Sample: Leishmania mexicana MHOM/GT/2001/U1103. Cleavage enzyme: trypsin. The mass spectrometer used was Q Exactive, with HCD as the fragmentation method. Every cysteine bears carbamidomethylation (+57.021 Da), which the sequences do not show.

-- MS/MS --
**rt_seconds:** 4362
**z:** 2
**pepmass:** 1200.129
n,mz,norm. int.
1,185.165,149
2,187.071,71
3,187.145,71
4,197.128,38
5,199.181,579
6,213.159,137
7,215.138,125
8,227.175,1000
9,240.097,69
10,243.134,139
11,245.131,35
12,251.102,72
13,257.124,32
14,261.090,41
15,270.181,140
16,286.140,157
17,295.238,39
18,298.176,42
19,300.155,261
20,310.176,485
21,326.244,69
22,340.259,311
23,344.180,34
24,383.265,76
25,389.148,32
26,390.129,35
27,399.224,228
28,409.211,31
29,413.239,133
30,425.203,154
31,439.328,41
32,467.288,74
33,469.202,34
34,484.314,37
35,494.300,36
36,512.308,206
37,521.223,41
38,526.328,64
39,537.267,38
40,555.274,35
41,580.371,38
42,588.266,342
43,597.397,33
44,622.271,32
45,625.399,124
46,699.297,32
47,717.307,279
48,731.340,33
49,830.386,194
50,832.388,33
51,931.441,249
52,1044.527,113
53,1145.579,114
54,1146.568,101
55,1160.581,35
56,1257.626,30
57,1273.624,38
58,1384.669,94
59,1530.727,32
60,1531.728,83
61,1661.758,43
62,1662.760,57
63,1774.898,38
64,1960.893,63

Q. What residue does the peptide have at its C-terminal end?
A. Lysine, K.

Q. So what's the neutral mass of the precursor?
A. By the relation M = (m/z − 1.00728) × 2, M is 2398.243 Da.

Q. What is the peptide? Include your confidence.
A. LIIVGELMEQQTLTLEYDYK (confidence 99%)

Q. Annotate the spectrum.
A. 310.176 y2, 425.203 y3, 588.266 y4, 717.307 y5, 830.386 y6, 931.441 y7, 1044.527 y8, 1145.579 y9, 1273.624 y10, 1530.727 y12, 1661.758 y13, 1960.893 y16, 227.175 b2, 340.259 b3, 439.328 b4, 625.399 b6, 699.297 y5-H2O, 1384.669 y11-NH3, 199.181 a2, 597.397 a6, 185.165 IV-CO internal, 187.071 GE internal, 187.145 TL-CO internal, 197.128 TL-H2O internal, 213.159 IV internal, 215.138 TL internal, 243.134 EL internal, 245.131 LM internal, 257.124 QQ internal, 261.090 ME internal, 270.181 IVG internal, 286.140 VGE internal, 300.155 GEL internal, 326.244 IIV internal, 344.180 TLE internal, 383.265 IIVG internal, 389.148 MEQ internal, 399.224 IVGE internal, 521.223 LEYD internal, 1662.760 y13 13C